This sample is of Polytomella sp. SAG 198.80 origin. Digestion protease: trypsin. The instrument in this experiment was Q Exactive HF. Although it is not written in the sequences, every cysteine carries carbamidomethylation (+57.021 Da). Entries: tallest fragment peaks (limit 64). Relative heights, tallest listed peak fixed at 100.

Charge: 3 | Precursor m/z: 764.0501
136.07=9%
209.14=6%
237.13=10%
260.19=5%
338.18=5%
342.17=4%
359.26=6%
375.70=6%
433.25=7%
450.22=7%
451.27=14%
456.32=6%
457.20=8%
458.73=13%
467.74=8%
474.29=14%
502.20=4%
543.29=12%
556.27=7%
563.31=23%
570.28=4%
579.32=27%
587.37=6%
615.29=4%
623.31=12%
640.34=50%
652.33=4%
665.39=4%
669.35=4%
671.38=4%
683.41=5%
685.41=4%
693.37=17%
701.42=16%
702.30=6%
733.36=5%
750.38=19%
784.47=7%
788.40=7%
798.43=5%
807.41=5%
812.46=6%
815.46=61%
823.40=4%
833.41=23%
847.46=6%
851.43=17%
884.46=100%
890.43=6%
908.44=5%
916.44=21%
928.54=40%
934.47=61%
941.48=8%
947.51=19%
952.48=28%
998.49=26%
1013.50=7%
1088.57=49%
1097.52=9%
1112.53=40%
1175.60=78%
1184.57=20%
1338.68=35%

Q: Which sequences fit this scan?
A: HVTIQNGTTYSCINNIDVLK
Confidence in the match: near certain, 99%

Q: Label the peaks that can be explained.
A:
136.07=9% imm(Y)
209.14=6% a2
237.13=10% b2
260.19=5% y2
338.18=5% b3
342.17=4% ?
359.26=6% y3
375.70=6% b7++
433.25=7% b4-H2O
450.22=7% ?
451.27=14% b4
456.32=6% ?
457.20=8% internal NNID
458.73=13% ?
467.74=8% b9-H2O++
474.29=14% y4
502.20=4% internal CINN
543.29=12% ?
556.27=7% ?
563.31=23% ?
570.28=4% ?
579.32=27% b5
587.37=6% y5
615.29=4% ?
623.31=12% ?
640.34=50% ?
652.33=4% ?
665.39=4% ?
669.35=4% ?
671.38=4% ?
683.41=5% y6-H2O
685.41=4% ?
693.37=17% b6
701.42=16% y6
702.30=6% ?
733.36=5% b7-NH3
750.38=19% b7
784.47=7% ?
788.40=7% ?
798.43=5% y7-NH3
807.41=5% ?
812.46=6% ?
815.46=61% y7
823.40=4% ?
833.41=23% b8-H2O
847.46=6% ?
851.43=17% b8
884.46=100% ?
890.43=6% ?
908.44=5% ?
916.44=21% ?
928.54=40% y8
934.47=61% b9-H2O
941.48=8% ?
947.51=19% ?
952.48=28% b9
998.49=26% ?
1013.50=7% ?
1088.57=49% y9
1097.52=9% b10-H2O
1112.53=40% ?
1175.60=78% y10
1184.57=20% b11-H2O
1338.68=35% y11

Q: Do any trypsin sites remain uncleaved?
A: No.

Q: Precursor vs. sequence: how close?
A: Theoretical m/z 764.0547; mass error -6.0 ppm.